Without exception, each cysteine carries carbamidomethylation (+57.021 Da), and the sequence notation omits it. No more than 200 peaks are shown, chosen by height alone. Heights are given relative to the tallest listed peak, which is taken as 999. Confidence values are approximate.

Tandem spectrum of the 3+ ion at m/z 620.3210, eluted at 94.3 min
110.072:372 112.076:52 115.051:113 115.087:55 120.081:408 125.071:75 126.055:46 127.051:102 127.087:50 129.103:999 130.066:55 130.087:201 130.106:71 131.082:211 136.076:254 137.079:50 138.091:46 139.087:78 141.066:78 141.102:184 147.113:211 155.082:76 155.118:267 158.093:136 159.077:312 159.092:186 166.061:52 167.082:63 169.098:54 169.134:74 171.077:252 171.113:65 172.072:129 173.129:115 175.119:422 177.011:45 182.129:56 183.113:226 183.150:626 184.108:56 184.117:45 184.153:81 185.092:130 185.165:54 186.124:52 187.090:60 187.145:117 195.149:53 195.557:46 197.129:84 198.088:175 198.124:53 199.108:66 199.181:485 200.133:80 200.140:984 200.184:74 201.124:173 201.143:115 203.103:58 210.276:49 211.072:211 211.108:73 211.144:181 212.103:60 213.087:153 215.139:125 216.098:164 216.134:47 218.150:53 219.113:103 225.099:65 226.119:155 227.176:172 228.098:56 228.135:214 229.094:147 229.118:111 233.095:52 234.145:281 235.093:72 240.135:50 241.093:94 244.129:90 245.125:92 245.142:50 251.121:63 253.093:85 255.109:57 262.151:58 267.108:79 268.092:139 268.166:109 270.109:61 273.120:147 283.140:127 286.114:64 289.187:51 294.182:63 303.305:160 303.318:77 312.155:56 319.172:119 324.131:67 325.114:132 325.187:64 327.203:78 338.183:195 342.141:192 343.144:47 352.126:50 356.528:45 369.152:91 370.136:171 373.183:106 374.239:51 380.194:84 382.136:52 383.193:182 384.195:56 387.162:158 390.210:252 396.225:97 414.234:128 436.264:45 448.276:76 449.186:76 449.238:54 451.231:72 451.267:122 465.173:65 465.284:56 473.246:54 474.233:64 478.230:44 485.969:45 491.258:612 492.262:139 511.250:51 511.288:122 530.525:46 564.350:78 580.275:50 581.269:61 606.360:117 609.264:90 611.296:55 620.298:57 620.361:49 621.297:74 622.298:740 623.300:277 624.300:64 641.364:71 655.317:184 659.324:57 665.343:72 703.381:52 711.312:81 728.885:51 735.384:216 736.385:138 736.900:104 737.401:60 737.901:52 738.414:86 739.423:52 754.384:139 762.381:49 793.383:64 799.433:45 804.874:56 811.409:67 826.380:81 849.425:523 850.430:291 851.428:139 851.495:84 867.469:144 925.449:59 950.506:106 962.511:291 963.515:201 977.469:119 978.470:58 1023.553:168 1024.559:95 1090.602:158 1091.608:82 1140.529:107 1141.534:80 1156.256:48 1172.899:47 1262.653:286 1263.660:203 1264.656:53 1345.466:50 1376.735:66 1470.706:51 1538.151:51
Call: TGGGNPIGDKLNIMTAGSR (0.99)
Monoisotopic mass: 1857.9367 Da | Precursor mass error: +2.4 ppm | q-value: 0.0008 | Organism: Mus musculus | Peptide ends: one end was not made by the enzyme
Assigned peaks:
ion	m/z
a2	131.082
b2-H2O	141.066
y1-NH3	158.093
b2	159.077
int GGG	172.072
y1	175.119
b3-H2O	198.088
b3	216.098
int GGN	229.094
y2-NH3	245.125
b4-H2O	255.109
y2	262.151
int PIG	268.166
b4	273.120
int GGGN	286.114
y3	319.172
int NPI	325.187
b5-H2O	369.152
b5-NH3	370.136
y4-NH3	373.183
int PIGD	383.193
int PIGD 13C	384.195
b5	387.162
y4	390.210
int IGDK	414.234
y5-H2O	473.246
y5-NH3	474.233
y5	491.258
y5 13C	492.262
int PIGDK	511.288
b7-NH3	580.275
y6	622.298
y6 13C	623.300
y6 13C2	624.300
y7	735.384
y7 13C	736.385
y14++	736.900
y14++ 13C	737.401
y14++ 13C2	737.901
b16-NH3++	762.381
y8	849.425
y8 13C	850.430
y8 13C2	851.428
y9	962.511
y9 13C	963.515
y10	1090.602
y10 13C	1091.608
y12	1262.653
y12 13C	1263.660
y12 13C2	1264.656

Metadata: The sample originates from Mus musculus. Recorded for this sample: strain: C57BL/6J; material: isolated lung alveolar type 2 cells; genotype: Sftpc I73T knock-in with Emc3 deletion in AT2 cells (I73T/CreERT;Emc3 flox/flox). Cleaved with trypsin. Tandem mass spectra were obtained on Q Exactive HF by means of HCD fragmentation.